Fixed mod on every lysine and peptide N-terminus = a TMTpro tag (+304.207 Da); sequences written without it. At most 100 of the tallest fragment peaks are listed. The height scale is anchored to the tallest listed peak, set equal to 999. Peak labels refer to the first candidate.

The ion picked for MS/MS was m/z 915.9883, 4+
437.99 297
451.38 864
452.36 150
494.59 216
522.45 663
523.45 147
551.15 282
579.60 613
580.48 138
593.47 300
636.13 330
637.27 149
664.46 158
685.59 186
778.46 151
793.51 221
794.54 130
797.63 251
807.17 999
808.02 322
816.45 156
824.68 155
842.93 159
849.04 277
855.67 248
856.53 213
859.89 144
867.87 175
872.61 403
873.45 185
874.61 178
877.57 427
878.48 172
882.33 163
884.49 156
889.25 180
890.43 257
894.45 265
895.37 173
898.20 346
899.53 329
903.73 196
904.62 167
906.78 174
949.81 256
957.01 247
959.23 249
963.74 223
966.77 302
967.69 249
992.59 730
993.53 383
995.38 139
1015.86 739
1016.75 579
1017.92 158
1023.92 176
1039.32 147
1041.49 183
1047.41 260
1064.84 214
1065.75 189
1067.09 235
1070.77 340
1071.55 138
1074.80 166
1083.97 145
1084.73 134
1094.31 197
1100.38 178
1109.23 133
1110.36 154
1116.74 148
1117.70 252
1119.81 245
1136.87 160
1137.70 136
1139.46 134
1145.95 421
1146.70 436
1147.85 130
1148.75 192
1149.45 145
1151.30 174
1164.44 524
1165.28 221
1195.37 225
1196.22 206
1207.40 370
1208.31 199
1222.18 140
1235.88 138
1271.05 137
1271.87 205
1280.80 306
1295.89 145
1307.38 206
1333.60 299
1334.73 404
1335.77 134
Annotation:
- y1 +K, 451.38
- y2 +A, 522.45
- y3 +A, 593.47
- y4 +A, 664.46
- y5 +E, 793.51
- y6 +I, 906.78
- y9 +AAA, 1119.81
- y17^2, 959.23
- y18^2 +I, 1015.86
- y21^2 +PTV, 1164.44
- y24^2 +PED, 1334.73
- b4, 778.46
- b5 +V, 877.57
- b6 +D, 992.59
- b9 +PED, 1333.60
- b17^2, 1094.31
- b19^2 +LL, 1207.40
- b20^2 +G, 1235.88
- y1 iso1, 452.36
- y2 iso1, 523.45
- y5 iso1, 794.54
- b5 iso1, 878.48
- b6 iso1, 993.53
Interpretation: GTEWVDPEDPTVIAENELLGAAAAIEAAAK isolated at M+1 [0.70]; alternatively GTEWVDPEDPTVIAEN(deam)ELLGAAAAIEAAAK [0.10]; alternatively another sequence or form [0.20]
Neutral mass: 3659.924 Da (M+1 peak)

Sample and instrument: In terms of species, the sample is from Homo sapiens. Trypsin digestion with RapiGest, TMTpro 16plex labelling, C18 SPE, Accucore150 column 180 min gradient, Orbitrap Fusion Lumos, MS3 TMT with real-time search. Sample conditions: strain: HEK293T; material: cultured cells; extract: AHA-labelled newly synthesized proteins, streptavidin enrichment. The protease used was trypsin. Run on Orbitrap Fusion Lumos, fragmented with CID. Fragment m/z values are accurate only to about 0.5.